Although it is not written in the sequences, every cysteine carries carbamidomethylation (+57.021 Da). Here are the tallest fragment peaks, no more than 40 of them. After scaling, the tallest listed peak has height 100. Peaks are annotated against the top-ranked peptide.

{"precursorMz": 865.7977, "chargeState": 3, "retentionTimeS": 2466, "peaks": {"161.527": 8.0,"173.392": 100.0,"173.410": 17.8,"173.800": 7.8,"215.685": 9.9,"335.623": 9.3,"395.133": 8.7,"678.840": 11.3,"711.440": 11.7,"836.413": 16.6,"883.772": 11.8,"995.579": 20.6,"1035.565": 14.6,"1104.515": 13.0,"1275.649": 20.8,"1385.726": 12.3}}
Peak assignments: b6 (711.440), y8 (836.413), b9 (995.579), y13 (1275.649)
Putative IDs:
- RALIAWVNAPNNPTGAIYDLAGAAR, 0.60

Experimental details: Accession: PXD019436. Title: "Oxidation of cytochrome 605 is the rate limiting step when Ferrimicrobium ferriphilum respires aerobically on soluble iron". Sampled organism(s): Ferrimicrobium acidiphilum DSM 19497. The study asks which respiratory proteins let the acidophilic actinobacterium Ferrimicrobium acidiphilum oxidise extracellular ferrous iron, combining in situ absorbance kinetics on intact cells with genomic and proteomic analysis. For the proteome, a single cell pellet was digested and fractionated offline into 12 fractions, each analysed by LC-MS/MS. Experimental condition: run type: fraction series; strain: DSM 19497; material: cells; fraction: basic reverse phase fraction 05. Protease used: trypsin. Fragment spectra were generated by HCD and measured on Orbitrap Fusion.